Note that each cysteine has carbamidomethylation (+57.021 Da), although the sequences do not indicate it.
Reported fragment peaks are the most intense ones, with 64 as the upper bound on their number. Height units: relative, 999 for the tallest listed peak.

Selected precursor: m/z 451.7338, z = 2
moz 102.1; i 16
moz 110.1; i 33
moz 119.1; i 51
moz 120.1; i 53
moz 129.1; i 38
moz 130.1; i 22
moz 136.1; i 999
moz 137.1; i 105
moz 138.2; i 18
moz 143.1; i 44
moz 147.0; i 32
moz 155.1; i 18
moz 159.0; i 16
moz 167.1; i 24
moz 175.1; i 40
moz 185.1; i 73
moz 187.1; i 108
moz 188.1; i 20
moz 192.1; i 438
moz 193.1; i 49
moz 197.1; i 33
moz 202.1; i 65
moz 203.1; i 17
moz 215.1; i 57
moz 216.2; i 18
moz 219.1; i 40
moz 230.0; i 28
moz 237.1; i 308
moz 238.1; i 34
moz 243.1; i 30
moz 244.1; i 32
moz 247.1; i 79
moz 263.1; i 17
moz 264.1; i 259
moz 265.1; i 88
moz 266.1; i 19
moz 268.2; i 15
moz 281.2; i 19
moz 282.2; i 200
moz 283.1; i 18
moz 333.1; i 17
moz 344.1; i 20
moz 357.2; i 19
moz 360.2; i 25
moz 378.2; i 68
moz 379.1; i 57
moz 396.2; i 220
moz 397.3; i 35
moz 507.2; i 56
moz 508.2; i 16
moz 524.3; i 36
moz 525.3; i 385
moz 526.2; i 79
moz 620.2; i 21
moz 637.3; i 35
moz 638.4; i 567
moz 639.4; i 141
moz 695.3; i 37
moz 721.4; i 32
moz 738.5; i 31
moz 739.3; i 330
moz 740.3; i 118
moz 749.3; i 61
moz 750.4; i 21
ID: YTIENPR[+10.0083] - almost certain, 99%
Modified residues: a heavy SILAC label on R7; Mass error: -0.3 ppm; Explained intensity: 49%; From protein: Staphylococcal nuclease domain-containing protein 1 (SND1, Q7KZF4); Organism: Homo sapiens
Peak assignments: 167.1 (y1-H2O), 185.1 (y1), 237.1 (a2), 247.1 (b2-H2O), 264.1 (y2-H2O), 265.1 (b2), 282.2 (y2), 360.2 (b3-H2O), 396.2 (y3), 397.3 (y3+i), 525.3 (y4), 526.2 (y4+i), 638.4 (y5), 639.4 (y5+i), 721.4 (y6-H2O), 739.3 (y6), 740.3 (y6+i)

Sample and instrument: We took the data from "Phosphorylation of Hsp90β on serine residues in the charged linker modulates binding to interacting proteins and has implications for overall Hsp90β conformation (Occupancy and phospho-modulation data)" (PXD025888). Species of origin: Homo sapiens. MS/MS acquired on Orbitrap Fusion. Low-resolution MS/MS; allow 0.5 m/z on fragment masses.